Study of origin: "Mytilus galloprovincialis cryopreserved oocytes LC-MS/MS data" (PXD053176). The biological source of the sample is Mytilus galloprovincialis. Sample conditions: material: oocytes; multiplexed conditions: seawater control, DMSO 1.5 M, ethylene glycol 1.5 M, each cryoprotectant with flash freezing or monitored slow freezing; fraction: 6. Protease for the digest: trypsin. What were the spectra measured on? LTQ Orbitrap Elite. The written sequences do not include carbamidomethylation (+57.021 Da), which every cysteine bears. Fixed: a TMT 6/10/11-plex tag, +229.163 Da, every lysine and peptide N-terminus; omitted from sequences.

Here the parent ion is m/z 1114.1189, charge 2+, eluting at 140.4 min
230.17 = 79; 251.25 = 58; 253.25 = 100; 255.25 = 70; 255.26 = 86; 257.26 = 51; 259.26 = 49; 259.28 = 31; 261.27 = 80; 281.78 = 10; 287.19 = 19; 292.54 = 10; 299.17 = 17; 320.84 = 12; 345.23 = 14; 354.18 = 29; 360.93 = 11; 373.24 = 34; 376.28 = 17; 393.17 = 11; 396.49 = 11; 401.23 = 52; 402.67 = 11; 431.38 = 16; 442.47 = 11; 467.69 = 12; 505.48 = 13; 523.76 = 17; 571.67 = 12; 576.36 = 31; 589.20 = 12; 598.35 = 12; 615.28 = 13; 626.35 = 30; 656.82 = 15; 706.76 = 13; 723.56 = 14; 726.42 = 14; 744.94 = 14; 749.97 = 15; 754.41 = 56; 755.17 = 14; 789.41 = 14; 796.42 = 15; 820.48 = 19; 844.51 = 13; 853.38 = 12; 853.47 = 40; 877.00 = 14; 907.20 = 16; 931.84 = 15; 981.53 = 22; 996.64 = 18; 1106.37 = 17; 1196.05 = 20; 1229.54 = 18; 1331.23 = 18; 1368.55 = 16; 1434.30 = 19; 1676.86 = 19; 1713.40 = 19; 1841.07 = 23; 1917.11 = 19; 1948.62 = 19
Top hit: GNPQQVQQAVQMIAEK (high, 99%)
Error: +1.6 ppm
Share of listed intensity explained: 27%
Bond coverage: 9 of 15
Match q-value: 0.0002
Protein's organism: Mytilus galloprovincialis
Measured neutral mass: 2226.223 Da
Stretches of unproven order: P3-Q4, Q8-Q11, M12-I13, A14-E15
Fragment matches: 376.28 [y1 +K], 576.36 [y3 +AE], 820.48 [y5 +MI], 287.19 [b1 +G], 401.23 [b2 +N], 626.35 [b4 +PQ], 754.41 [b5 +Q], 853.47 [b6 +V], 981.53 [b7 +Q], 373.24 [a2], 598.35 [a4], 726.42 [a5], 230.17 [cleaved tag]